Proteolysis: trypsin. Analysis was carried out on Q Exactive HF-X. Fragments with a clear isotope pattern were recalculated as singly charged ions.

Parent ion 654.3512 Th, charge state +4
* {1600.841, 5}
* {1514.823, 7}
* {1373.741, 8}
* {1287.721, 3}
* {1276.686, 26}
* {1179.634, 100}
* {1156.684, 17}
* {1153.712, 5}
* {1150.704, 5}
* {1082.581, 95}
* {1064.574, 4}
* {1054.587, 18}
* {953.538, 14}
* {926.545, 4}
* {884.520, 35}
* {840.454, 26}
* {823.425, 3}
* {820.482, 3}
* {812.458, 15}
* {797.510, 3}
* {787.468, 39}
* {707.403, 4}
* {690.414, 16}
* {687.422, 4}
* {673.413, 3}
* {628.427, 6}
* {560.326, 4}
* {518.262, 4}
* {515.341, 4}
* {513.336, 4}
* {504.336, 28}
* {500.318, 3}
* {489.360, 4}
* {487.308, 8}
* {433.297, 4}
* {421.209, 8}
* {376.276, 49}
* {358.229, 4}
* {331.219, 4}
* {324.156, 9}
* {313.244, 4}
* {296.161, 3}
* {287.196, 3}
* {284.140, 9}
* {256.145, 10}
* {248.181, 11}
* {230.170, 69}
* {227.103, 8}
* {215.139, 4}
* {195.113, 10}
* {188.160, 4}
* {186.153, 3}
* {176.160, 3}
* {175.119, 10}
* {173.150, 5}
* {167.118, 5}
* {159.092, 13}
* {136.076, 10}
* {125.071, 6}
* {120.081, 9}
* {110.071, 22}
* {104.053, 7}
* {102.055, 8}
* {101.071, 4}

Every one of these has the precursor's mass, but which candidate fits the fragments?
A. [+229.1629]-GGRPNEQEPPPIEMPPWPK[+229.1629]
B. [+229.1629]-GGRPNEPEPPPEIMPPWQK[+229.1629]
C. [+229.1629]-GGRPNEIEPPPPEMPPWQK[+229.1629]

(C)

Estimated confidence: 0.99
Ion assignments:
mz,ion
1179.634,b9
1082.581,b8
230.170,whole tag
376.276,y1
787.468,y4
884.520,y5
504.336,y2
1276.686,b10
840.454,b6
1054.587,a8
690.414,y3
812.458,a6
953.538,b7
159.092,immonium W
256.145,int(PW-28)
195.113,int(PP)
284.140,int(PW)
324.156,int(EPP)
487.308,y2-17
227.103,int(EP)
1373.741,b11
421.209,int(EPPP)
102.055,immonium E
104.053,immonium M
167.118,int(PP-28)
101.071,immonium Q
1064.574,b8-18
518.262,int(PPPPE)
287.196,b1
500.318,b3
823.425,b6-17